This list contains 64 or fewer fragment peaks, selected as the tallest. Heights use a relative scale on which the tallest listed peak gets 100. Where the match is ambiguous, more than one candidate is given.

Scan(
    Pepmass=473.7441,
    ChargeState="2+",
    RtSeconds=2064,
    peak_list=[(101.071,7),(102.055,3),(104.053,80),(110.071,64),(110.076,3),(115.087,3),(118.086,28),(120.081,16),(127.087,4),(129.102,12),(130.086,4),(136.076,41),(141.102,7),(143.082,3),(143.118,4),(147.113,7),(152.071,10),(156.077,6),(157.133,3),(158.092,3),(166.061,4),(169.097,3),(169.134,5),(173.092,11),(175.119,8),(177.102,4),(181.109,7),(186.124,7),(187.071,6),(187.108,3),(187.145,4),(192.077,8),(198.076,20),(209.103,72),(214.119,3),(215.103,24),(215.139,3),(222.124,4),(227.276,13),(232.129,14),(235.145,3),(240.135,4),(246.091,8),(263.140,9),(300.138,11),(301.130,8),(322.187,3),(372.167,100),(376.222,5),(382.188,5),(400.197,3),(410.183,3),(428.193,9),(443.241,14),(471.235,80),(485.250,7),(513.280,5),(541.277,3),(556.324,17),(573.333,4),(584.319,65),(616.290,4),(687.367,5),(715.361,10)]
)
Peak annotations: y1 = 118.09, y2 = 232.13, b2 = 209.10, b3 = 372.17, b4 = 471.24, b5 = 584.32, b6 = 715.36, y2-H2O = 214.12, y2-NH3 = 215.10, a2 = 181.11, a4 = 443.24, a5 = 556.32, a6 = 687.37, int. YV-CO = 235.15, int. MN = 246.09, int. YV = 263.14, int. HY = 301.13, int. YVL = 376.22, int. HYV = 400.20, int. HYVL = 513.28, imm M = 104.05, imm H = 110.07, imm Y = 136.08
Proposed peptide: AHYVLMNV
Match probability: 99%
Mods: none | Molecular formula: C43H67N11O11S | Matched intensity: 72% | Cleavages seen: 6 of 7 | Residues whose order the peaks leave open: A1-H2

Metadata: Proteins were digested with trypsin. Precursor fragmentation: HCD.